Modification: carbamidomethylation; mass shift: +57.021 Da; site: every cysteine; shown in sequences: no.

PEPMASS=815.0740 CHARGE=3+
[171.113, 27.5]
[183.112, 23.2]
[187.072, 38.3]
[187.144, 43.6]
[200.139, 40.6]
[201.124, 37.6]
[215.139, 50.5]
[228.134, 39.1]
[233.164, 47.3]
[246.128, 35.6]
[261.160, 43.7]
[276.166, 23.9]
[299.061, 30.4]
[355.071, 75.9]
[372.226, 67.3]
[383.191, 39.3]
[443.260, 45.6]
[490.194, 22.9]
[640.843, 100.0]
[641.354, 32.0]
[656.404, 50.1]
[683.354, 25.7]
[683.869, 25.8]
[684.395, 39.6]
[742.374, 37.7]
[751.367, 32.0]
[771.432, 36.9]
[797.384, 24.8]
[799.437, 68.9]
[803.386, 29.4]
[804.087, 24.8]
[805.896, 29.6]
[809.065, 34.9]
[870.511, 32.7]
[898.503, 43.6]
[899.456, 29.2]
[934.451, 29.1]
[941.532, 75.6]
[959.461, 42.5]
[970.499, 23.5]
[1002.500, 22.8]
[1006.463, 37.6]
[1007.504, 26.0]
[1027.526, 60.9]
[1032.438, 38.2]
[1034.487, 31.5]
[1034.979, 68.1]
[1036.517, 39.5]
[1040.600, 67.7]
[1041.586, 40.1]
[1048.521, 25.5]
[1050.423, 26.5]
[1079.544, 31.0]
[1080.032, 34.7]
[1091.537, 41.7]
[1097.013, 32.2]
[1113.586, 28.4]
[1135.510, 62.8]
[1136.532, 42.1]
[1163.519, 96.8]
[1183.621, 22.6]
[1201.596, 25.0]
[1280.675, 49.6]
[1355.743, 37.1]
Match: GEVSGPEVDASLPGVEVDIQAPGAK with a sodium ion in place of a proton (+21.982 Da) (unlocalised) (prob. 90%)
Species: Cricetulus griseus
Annotation:
640.843  y13^2+
1163.519  b12
799.437  y8
372.226  y4
1027.526  y10
1280.675  y13
443.260  y5
898.503  y9
200.139  y2-18
684.395  y7
383.191  GPEV internal
187.072  b2
1032.438  b11-18
201.124  y2-17
809.065  parent-18^3+
1079.544  y22^2+
1050.423  b11
1007.504  y20^2+
1183.621  y12

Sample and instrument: Organism(s): Cricetulus griseus. Conditions of this sample: strain: CHO-K1 (monoclonal antibody producing); material: cells; medium: SFM-II; treatment: 37 °C (no shift). The sample was digested using trypsin. Fragment spectra were generated by HCD and measured on Orbitrap Eclipse.